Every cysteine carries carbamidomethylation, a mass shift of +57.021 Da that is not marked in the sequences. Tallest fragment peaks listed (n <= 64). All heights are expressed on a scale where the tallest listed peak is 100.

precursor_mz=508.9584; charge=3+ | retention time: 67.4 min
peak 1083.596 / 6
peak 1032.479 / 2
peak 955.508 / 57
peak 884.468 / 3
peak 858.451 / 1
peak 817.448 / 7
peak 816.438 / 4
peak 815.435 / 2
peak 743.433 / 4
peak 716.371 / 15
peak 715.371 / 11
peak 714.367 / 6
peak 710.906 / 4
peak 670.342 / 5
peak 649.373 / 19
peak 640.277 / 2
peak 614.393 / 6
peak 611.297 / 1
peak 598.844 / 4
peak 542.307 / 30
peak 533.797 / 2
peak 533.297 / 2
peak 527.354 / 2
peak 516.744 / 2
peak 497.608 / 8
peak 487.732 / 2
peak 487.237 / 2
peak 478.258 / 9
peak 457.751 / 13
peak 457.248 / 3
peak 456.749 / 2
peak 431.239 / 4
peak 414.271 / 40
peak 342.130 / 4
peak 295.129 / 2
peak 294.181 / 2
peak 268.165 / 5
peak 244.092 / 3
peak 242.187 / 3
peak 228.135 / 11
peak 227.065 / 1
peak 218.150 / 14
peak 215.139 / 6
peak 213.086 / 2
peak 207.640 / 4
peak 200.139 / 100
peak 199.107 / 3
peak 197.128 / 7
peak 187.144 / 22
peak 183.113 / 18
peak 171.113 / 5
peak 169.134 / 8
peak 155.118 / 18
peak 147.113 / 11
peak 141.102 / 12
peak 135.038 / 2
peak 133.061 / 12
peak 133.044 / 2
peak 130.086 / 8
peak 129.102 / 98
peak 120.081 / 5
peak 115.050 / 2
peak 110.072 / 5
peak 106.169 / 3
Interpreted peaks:
129.102: y1-H2O
130.086: y1-NH3
147.113: y1
169.134: int(PV-CO)
171.113: int(VA)
187.144: int(IT-CO)
197.128: int(PV)
200.139: a2
207.640: y4++
213.086: int(PD)
215.139: int(IT)
218.150: y2
228.135: b2
242.187: int(IK)
268.165: int(PVA)
342.130: int(PDE)
414.271: y4
478.258: y9++
527.354: y5
533.297: y10-H2O++
533.797: y10-NH3++
542.307: y10++
598.844: y11++
614.393: y6
649.373: y12++
743.433: y7
858.451: y8
955.508: y9
1083.596: y10
Ranked matches:
1. NITIKPDESLPVAK (0.99)
Calculated monoisotopic mass: 1523.8559 Da; Precursor error: -1.7 ppm; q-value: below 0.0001; Protein: Asparagine--tRNA ligase, cytoplasmic (NEMVEDRAFT_v1g184858, A7S2H8); Location: 118-131; Taxon: Nematostella vectensis; Neutral mass: 1523.853 Da; Stretches of unproven order: N1-I2, P11-V12

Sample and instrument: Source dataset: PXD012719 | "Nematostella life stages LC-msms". Sample origin: Nematostella vectensis. Digestion of the proteins employed trypsin. MS/MS on Q Exactive, fragmentation by HCD.